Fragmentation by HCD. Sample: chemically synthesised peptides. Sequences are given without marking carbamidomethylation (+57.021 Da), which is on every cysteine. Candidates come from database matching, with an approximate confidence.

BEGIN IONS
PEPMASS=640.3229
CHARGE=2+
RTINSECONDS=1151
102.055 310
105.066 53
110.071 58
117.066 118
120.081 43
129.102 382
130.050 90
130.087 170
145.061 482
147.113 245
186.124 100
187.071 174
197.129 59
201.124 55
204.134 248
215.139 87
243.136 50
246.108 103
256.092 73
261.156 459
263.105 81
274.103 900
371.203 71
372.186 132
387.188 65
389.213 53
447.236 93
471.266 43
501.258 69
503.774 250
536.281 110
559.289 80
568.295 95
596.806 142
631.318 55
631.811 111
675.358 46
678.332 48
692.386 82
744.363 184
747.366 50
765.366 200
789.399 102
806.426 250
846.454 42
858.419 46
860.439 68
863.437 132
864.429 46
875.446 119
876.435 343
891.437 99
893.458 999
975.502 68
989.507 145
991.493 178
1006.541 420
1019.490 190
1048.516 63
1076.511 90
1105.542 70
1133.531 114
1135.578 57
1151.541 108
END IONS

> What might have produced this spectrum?
SGELSNRFQGGK
Probability correct: 99%

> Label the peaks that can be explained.
147.113	y1
204.134	y2
261.156	y3
389.213	y4
536.281	y5
692.386	y6
806.426	y7
893.458	y8
447.236	y8++
1006.541	y9
503.774	y9++
1135.578	y10
568.295	y10++
596.806	y11++
145.061	b2
274.103	b3
387.188	b4
744.363	b7
891.437	b8
1019.490	b9
1076.511	b10
1133.531	b11
129.102	y1-H2O
130.087	y1-NH3
186.124	y2-H2O
371.203	y4-H2O
372.186	y4-NH3
675.358	y6-NH3
789.399	y7-NH3
875.446	y8-H2O
876.435	y8-NH3
989.507	y9-NH3
559.289	y10-H2O++
256.092	b3-H2O
117.066	a2
246.108	a3
863.437	a8
991.493	a9
1048.516	a10
1105.542	a11
631.318	precursor-H2O++
631.811	precursor-NH3++
187.071	int(GE)
201.124	int(LS)
215.139	int(EL-CO)
243.136	int(EL)
471.266	int(LSNR)
102.055	imm(E)
120.081	imm(F)

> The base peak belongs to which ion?
For m/z 893.458, the assignment is y8: the last 8 residues (SNRFQGGK), charge 1+.

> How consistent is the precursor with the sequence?
theoretical_mz=640.3231; error=-0.3 ppm.